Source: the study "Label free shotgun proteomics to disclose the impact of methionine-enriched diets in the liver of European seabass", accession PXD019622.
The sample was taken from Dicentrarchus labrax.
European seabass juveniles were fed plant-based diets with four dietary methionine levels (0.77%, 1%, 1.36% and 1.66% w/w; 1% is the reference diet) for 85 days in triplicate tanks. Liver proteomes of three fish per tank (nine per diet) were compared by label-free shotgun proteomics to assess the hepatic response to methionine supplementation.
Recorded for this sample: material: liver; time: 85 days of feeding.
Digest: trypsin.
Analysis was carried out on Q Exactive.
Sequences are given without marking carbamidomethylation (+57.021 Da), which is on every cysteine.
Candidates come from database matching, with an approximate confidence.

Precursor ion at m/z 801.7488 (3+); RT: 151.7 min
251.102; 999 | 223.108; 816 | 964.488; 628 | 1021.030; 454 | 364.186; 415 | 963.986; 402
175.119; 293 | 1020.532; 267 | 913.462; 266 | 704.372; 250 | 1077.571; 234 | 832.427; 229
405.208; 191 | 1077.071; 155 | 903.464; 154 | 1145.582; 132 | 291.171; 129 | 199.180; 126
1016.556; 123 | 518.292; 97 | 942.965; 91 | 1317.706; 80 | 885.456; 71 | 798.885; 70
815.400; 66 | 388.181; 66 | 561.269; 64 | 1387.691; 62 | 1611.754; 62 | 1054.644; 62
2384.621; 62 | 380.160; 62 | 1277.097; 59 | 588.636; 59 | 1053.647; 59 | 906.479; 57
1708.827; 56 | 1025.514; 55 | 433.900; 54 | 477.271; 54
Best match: SYIITGGLGGFGLELAQWLTER with a sodium ion in place of a proton (+21.982 Da); the site is not settled
Est. probability: 90%
Observed mass: 2402.225 Da
Interpreted peaks:
175.119 y1
223.108 a2
251.102 b2
364.186 b3
388.181 y3-17
405.208 y3
477.271 b4
518.292 y4
704.372 y5
815.400 y6-17
832.427 y6
885.456 y7-18
903.464 y7
913.462 y17^2
963.986 y18^2
964.488 y18^2 iso1
1016.556 y8
1020.532 y19^2
1021.030 y19^2 iso1
1077.071 y20^2
1077.571 y20^2 iso1
1387.691 b14